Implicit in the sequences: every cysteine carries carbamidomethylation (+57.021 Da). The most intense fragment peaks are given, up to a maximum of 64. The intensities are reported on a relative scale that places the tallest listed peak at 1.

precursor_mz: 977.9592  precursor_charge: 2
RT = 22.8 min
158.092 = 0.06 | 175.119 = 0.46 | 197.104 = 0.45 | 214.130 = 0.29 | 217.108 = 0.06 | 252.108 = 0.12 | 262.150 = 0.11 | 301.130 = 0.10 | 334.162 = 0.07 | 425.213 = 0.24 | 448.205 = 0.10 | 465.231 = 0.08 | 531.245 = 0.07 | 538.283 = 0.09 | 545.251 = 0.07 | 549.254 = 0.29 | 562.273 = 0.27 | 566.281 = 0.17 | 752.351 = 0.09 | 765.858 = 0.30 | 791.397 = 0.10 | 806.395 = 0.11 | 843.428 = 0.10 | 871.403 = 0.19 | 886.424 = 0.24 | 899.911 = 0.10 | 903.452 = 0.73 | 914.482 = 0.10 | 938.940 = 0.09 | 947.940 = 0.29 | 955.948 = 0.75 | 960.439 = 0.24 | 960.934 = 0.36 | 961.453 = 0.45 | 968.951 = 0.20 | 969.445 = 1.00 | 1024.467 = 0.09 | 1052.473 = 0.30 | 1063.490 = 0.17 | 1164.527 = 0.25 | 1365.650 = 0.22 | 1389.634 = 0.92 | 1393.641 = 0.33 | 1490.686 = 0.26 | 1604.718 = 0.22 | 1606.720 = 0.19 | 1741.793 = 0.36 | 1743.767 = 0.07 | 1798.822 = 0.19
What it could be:
1) GRHNTPQTCPPFHYSR (0.99)
Formula: C84H123N29O24S | Monoisotopic mass: 1953.9016 Da | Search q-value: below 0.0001 | Protein's organism: Dreissena polymorpha | Observed mass: 1953.904 Da | Stretches of unproven order: G1-R2, P6-Q7, P11-F12
Fragment assignments: 175.119: y(1), 262.150: y(2), 425.213: y(3), 562.273: y(4), 806.395: y(6), 903.452: y(7), 1063.490: y(8), 1164.527: y(9), 1389.634: y(11), 1490.686: y(12), 1604.718: y(13), 1741.793: y(14), 871.403: y(14)^2+, 214.130: b(2), 465.231: b(4), 566.281: b(5), 791.397: b(7), 1052.473: b(9), 1393.641: b(12), 765.858: b(13)^2+, 158.092: y(1)-NH3, 545.251: y(4)-NH3, 886.424: y(7)-NH3, 197.104: b(2)-NH3, 334.162: b(3)-NH3, 448.205: b(4)-NH3, 549.254: b(5)-NH3, 538.283: a(5), 1365.650: a(12), 968.951: prec-H2O^2+, 969.445: prec-NH3^2+, 252.108: int HN, 301.130: int HY

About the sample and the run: Origin (species): Dreissena polymorpha. Proteins were proteolysed with trypsin. Acquired on Q Exactive HF.